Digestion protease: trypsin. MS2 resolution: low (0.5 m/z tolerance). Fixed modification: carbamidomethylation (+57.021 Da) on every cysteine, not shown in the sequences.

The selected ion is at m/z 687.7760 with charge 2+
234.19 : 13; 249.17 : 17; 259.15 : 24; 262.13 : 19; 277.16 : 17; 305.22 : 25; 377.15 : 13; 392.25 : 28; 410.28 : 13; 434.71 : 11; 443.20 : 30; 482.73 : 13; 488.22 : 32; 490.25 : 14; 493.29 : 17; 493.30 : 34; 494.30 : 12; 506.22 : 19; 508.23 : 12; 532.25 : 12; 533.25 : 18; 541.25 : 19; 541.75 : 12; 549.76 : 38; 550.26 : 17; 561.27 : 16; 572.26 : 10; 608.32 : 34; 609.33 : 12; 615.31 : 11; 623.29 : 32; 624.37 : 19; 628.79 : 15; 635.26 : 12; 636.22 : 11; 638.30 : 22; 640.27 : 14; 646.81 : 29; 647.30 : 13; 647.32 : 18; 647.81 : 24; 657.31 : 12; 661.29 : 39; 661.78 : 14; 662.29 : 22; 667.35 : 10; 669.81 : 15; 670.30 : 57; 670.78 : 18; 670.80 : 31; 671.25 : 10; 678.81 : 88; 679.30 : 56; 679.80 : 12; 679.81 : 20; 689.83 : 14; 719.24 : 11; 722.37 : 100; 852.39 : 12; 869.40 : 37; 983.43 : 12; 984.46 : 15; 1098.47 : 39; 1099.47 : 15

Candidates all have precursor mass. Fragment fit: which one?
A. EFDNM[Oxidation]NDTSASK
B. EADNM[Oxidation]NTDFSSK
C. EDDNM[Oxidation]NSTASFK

A, sequence EFDNM[Oxidation]NDTSASK. b and y ions that find a matching peak: 14 for A, 2 for B and 3 for C.

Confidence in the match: near certain
Fragment matches:
  234.19 y2
  305.22 y3
  493.30 y5
  608.32 y6
  722.37 y7
  869.40 y8
  983.43 y9
  1098.47 y10
  549.76 y10^2
  623.29 y11^2
  277.16 b2
  506.22 b4
  852.39 y8-NH3
  259.15 b2-H2O
  488.22 b4-H2O
  635.26 b5-H2O
  249.17 a2
  392.25 y4 or b3
  678.81 precursor-H2O^2
  494.30 y5 iso1
  609.33 y6 iso1
  1099.47 y10 iso1